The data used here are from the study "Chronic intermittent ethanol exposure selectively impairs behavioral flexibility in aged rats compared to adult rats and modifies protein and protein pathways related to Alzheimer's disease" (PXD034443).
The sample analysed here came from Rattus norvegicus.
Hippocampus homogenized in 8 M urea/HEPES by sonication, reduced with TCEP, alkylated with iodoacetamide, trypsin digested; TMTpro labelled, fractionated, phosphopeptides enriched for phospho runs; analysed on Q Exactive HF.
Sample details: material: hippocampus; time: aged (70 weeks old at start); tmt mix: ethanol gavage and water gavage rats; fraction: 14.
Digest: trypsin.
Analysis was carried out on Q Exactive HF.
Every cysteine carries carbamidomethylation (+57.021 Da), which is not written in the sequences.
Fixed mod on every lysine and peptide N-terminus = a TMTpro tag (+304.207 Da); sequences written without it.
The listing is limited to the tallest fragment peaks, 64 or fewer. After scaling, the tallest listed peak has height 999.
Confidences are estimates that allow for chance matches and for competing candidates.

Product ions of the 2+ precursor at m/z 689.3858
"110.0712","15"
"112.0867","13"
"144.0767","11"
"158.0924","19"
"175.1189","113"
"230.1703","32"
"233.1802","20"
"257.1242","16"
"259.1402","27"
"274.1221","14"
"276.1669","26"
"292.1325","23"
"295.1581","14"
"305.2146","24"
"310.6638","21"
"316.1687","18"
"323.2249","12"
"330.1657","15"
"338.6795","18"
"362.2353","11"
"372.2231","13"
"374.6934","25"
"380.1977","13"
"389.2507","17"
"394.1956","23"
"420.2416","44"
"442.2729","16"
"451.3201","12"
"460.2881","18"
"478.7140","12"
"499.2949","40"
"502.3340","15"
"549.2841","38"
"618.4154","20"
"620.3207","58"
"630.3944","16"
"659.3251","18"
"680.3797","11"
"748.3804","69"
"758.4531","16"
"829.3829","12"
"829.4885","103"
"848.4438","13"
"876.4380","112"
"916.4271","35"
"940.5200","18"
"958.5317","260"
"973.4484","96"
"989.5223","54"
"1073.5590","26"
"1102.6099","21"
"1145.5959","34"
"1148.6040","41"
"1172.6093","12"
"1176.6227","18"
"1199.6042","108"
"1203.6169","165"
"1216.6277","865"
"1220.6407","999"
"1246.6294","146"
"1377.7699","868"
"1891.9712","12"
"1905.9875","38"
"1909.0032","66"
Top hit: DEAQQLITR (very strong)
PTMs: only the fixed ones; Formula: C52[13C]7H101N15[15N]2O20; Theoretical neutral mass: 1376.7584 Da; Error: -1.0 ppm; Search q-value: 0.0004; Precursor neutral mass: 1376.757 Da; Residues whose order the peaks leave open: none
Peak identities: 112.0867 imm R-NH3, 158.0924 y1-NH3, 175.1189 y1, 259.1402 y2-NH3, 276.1669 y2, 305.2146 intact tag, 372.2231 y3-NH3, 389.2507 y3, 420.2416 b1, 502.3340 y4, 549.2841 b2, 620.3207 b3, 630.3944 y5, 680.3797 precursor-H2O^2, 748.3804 b4, 758.4531 y6, 829.4885 y7, 848.4438 a5, 876.4380 b5, 940.5200 y8-H2O, 958.5317 y8, 989.5223 b6, 1102.6099 b7, 1377.7699 precursor